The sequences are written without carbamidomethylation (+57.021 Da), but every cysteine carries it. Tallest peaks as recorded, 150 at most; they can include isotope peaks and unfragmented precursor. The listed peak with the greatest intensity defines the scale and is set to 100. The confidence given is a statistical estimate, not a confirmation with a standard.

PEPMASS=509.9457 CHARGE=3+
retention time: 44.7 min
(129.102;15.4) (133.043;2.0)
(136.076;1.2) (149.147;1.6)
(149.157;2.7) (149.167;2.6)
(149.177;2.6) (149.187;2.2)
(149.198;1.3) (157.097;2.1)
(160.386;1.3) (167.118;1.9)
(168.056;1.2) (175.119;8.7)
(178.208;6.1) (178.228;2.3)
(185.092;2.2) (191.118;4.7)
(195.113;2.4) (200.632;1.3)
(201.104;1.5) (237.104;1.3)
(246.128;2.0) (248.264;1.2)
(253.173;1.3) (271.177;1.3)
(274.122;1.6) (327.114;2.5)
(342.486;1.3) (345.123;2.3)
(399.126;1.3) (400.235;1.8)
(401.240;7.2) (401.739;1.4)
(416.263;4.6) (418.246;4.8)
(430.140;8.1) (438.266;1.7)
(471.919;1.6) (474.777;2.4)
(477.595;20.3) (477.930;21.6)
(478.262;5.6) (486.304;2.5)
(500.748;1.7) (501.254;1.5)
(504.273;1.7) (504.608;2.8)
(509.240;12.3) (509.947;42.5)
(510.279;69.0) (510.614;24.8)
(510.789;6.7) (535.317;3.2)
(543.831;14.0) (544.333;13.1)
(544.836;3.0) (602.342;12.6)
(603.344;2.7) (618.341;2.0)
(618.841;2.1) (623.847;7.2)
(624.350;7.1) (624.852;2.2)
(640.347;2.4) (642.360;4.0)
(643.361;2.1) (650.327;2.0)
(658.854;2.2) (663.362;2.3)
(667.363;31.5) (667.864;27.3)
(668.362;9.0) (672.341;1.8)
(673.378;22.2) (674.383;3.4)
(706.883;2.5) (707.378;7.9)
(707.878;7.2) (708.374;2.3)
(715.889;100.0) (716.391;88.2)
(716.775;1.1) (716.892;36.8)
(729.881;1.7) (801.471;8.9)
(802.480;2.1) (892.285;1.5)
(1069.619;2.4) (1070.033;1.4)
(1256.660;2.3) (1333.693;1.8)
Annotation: C(cam) immonium at 133.043, int. PS-CO at 157.097, a2 at 167.118, y1 at 175.119, int. PS at 185.092, b2 at 195.113, y2-NH3 at 271.177, int. PSC-H2O at 327.114, int. PSC at 345.123, y7-NH3²⁺ at 438.266, y12³⁺ at 477.595, y12³⁺ iso1 at 477.930, y12³⁺ iso2 at 478.262, y4 at 486.304, precursor-NH3³⁺ at 504.273, precursor-NH3³⁺ iso1 at 504.608, precursor³⁺ at 509.947, precursor³⁺ iso1 at 510.279, precursor³⁺ iso2 at 510.614, y9-NH3²⁺ at 535.317, y9²⁺ at 543.831, y9²⁺ iso1 at 544.333, y9²⁺ iso2 at 544.836, y10²⁺ at 623.847, y10²⁺ iso1 at 624.350, y10²⁺ iso2 at 624.852, y11-NH3²⁺ at 658.854, y11²⁺ at 667.363, y11²⁺ iso1 at 667.864, y11²⁺ iso2 at 668.362, y12-H2O²⁺ at 706.883, y12-NH3²⁺ at 707.378, y12-NH3²⁺ iso1 at 707.878, y12-NH3²⁺ iso2 at 708.374, y12²⁺ at 715.889, y12²⁺ iso1 at 716.391, y12²⁺ iso2 at 716.892, y9-NH3 at 1069.619
Match: PPSCPPHRLPTLR
Conf.: 99%
Modified residues: only the fixed ones
Precursor mass error: +0.8 ppm
Intensity explained: 75%
Protein's organism: Macaca mulatta
Observed mass: 1526.815 Da
Peptide ends: one end was not made by the enzyme
Order not fixed by the main ion series: P5-L9, P10-L12

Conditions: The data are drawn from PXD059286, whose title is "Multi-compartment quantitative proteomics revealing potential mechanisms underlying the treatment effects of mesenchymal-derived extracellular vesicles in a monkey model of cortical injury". The sample analysed here came from Macaca mulatta. Sample details: material: depleted plasma; health: cortical injury of primary motor cortex; time: 14 days after injury (before second infusion). Protein digestion was performed with trypsin. Instrument: Orbitrap Fusion Lumos (fragmentation by HCD).